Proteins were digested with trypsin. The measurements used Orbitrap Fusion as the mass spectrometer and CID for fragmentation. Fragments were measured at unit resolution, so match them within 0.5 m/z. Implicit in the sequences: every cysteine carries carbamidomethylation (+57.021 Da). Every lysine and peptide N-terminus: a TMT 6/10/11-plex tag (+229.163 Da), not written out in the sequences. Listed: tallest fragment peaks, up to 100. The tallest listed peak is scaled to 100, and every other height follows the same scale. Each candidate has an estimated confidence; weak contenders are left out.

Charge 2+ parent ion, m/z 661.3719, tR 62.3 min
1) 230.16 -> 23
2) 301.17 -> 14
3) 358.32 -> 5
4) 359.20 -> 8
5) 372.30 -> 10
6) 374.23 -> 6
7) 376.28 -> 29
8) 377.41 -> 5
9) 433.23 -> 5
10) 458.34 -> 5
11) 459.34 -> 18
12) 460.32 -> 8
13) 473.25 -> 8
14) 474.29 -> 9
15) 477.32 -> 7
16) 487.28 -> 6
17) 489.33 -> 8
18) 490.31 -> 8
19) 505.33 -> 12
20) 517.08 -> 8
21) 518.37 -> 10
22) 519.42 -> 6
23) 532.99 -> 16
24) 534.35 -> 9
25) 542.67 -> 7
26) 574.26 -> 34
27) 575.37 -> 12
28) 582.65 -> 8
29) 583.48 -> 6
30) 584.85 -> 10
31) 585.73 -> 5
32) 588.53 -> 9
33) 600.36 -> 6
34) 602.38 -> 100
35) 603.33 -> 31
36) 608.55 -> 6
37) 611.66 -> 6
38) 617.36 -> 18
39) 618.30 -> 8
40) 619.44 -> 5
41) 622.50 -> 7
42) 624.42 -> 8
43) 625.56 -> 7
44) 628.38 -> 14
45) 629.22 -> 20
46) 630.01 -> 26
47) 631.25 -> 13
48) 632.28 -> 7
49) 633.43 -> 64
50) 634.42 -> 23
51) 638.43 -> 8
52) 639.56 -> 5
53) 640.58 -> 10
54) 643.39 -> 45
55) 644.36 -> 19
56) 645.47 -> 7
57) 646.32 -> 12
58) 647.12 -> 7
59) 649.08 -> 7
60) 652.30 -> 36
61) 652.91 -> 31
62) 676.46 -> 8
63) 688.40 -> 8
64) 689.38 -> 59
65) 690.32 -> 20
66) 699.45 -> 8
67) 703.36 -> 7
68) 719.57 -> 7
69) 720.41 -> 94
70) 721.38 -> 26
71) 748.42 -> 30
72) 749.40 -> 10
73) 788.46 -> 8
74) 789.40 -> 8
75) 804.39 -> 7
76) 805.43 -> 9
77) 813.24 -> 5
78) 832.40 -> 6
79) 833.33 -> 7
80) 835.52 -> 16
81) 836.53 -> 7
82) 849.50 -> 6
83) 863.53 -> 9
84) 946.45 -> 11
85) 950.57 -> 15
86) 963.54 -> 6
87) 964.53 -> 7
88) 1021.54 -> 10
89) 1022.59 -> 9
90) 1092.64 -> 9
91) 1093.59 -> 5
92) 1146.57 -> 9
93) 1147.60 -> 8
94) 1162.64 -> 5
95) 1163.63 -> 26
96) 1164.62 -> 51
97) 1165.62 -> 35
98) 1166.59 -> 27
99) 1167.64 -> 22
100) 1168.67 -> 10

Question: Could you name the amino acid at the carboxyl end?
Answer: K = lysine.

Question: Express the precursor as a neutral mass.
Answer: Applying (m/z − 1.00728) × 2 yields 1320.729 Da.

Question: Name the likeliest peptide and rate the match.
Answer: AASDDGSLK 0.99

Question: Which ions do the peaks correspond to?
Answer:
301.17: b(1)+
358.32: y(1)-H2O+
359.20: y(1)-NH3+
372.30: b(2)+
376.28: y(1)+
377.41: y(1)+ 13C
459.34: b(3)+
460.32: b(3)+ 13C
489.33: y(2)+
574.26: b(4)+
575.37: b(4)+ 13C
633.43: y(4)+
634.42: y(4)+ 13C
652.30: precursor-H2O++
689.38: b(5)+
690.32: b(5)+ 13C
748.42: y(5)+
749.40: y(5)+ 13C
805.43: a(7)+
833.33: b(7)+
863.53: y(6)+
946.45: b(8)+
950.57: y(7)+
1021.54: y(8)+

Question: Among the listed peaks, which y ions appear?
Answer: y1, y2, y4, y5, y6, y7 and y8.